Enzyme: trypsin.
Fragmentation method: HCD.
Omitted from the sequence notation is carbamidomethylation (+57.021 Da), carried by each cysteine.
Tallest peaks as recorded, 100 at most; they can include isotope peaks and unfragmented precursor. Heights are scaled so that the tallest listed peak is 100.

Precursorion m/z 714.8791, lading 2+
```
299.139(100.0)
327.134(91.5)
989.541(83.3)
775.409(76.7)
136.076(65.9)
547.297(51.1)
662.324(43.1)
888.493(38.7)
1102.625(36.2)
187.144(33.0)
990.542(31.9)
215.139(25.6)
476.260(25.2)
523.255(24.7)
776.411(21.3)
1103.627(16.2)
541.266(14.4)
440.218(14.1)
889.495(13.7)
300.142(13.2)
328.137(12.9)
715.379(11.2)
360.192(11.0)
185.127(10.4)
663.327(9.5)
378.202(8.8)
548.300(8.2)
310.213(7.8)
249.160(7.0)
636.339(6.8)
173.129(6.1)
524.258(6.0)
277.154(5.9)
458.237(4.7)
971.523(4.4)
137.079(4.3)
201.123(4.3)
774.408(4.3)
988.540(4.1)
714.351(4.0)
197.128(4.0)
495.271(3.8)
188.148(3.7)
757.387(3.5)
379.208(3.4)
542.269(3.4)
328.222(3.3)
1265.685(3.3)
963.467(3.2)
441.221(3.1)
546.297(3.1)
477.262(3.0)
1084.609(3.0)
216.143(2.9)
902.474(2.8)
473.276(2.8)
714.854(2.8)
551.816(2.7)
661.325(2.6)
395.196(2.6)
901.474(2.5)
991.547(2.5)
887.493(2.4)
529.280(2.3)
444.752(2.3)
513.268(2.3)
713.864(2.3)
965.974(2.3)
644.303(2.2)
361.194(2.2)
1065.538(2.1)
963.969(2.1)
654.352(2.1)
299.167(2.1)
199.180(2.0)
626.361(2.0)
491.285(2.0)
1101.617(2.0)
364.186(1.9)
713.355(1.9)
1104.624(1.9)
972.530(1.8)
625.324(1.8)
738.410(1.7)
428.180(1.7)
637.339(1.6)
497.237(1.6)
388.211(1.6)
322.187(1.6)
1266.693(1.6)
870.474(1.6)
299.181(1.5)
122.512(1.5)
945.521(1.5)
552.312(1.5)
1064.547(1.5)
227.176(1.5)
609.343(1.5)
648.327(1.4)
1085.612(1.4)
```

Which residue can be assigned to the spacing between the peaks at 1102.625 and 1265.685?
Delta = 163.060; match: tyrosine (Y) (residue mass 163.063).

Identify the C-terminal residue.
Residue: arginine (R).

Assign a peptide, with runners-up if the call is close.
YYITIIDAPGHR[+10.0083]
Reliability: confident

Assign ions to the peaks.
136.076 = Y immonium, 137.079 = Y immonium+i, 185.127 = y1, 187.144 = IT-CO internal, 188.148 = IT-CO internal+i, 197.128 = IT-H2O internal, 199.180 = II-CO internal, 215.139 = IT internal, 216.143 = IT internal+i, 227.176 = II internal, 249.160 = YI-CO internal, 277.154 = YI internal, 299.139 = a2, 300.142 = a2+i, 310.213 = ITI-H2O internal, 322.187 = y2, 327.134 = b2, 328.137 = b2+i, 328.222 = ITI internal, 360.192 = YIT-H2O internal, 361.194 = y3-H2O, 378.202 = YIT internal, 379.208 = YIT internal+i, 388.211 = y7²⁺, 440.218 = b3, 441.221 = b3+i, 444.752 = y8²⁺, 476.260 = y4, 477.262 = y4+i, 491.285 = YITI internal, 495.271 = y9²⁺, 513.268 = a4, 523.255 = b4-H2O, 524.258 = b4-H2O+i, 541.266 = b4, 542.269 = b4+i, 547.297 = y5, 548.300 = y5+i, 551.816 = y10²⁺, 552.312 = y10²⁺+i, 626.361 = a5, 636.339 = b5-H2O, 637.339 = b5-H2O+i, 654.352 = b5, 662.324 = y6, 663.327 = y6+i, 775.409 = y7, 776.411 = y7+i, 888.493 = y8, 889.495 = y8+i, 971.523 = y9-H2O, 972.530 = y9-H2O+i, 989.541 = y9, 990.542 = y9+i, 991.547 = y9+2i, 1084.609 = y10-H2O, 1085.612 = y10-H2O+i, 1102.625 = y10, 1103.627 = y10+i, 1104.624 = y10+2i, 1265.685 = y11, 1266.693 = y11+i

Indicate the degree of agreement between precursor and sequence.
The mass error is 0.0 ppm, as the calculated m/z is 714.8791.

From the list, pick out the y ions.
y1, y2, y4, y5, y6, y7, y8, y9, y10 and y11.

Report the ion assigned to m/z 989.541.
m/z 989.541 is labelled y9, which refers to the last 9 residues (TIIDAPGHR), charge 1+.

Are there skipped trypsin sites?
No missed cleavages.